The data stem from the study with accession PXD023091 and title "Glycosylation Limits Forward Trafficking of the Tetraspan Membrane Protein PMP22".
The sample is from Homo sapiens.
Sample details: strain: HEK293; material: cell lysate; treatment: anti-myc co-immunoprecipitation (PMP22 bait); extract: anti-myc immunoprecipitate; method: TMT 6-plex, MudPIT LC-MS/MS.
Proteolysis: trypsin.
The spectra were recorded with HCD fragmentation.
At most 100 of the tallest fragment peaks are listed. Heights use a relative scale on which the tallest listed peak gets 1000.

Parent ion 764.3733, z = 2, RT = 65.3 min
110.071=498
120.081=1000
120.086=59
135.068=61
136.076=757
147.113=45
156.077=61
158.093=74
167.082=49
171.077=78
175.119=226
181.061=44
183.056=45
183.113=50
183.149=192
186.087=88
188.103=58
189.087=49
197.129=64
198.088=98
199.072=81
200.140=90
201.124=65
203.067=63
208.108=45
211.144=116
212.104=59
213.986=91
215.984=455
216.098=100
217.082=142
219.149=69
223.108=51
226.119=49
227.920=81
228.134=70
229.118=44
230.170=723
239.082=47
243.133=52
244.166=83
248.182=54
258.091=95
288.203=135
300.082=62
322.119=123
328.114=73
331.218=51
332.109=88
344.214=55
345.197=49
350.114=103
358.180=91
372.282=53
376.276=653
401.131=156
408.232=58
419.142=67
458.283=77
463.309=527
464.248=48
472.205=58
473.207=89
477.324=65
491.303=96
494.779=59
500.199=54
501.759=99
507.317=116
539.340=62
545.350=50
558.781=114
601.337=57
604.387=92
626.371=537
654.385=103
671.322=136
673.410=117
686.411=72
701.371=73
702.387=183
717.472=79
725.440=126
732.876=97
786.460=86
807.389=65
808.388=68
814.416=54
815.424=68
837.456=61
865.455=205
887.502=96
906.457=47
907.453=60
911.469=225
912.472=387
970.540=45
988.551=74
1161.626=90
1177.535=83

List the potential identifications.
TDDSVVPC[+57.0215]FMK[+229.1629] (0.99)

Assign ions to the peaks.
376.28  y1
507.32  y2
654.39  y3
814.42  y4
911.47  y5
217.08  b2
332.11  b3
419.14  b4
199.07  b2-H2O
401.13  b4-H2O
500.20  b5-H2O
189.09  a2
120.08  Imm-F
230.17  whole tag

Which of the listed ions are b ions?
b2, b3 and b4.

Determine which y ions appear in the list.
y1, y2, y3, y4 and y5.

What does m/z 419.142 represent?
At m/z 419.142: b4, corresponding to the first 4 residues (TDDS), charge 1+.